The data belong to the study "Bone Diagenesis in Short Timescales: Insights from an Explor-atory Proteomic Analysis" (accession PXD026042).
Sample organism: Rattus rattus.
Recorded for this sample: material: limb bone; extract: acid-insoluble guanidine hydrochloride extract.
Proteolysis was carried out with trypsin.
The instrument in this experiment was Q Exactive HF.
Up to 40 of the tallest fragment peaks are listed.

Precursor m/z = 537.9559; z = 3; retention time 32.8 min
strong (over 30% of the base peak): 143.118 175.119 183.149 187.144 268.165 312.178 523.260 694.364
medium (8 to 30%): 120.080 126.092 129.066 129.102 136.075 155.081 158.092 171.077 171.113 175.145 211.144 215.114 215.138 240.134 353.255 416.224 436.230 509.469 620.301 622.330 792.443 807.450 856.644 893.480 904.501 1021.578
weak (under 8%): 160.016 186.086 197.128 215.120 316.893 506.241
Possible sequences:
#1 TLM(ox)TQKTGIVSGFGR (99%)
Mods: oxidation on M3; Calculated monoisotopic mass: 1610.8450 Da; Precursor mass error: +0.5 ppm; Intensity explained: 33%; Bonds covered: 8 of 14; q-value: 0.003; Peptide ends: one end was not made by the enzyme; Order taken from the database: T1-L2, M3-Q5, G8-I9, G12-G14
Explained peaks: 175.119 = y1 | 436.230 = y4 | 523.260 = y5 | 622.330 = y6 | 792.443 = y8 | 893.480 = y9 | 1021.578 = y10 | 215.138 = b2 | 158.092 = y1-NH3 | 215.114 = y2-NH3 | 506.241 = y5-NH3 | 197.128 = b2-H2O | 187.144 = a2 | 120.080 = F immonium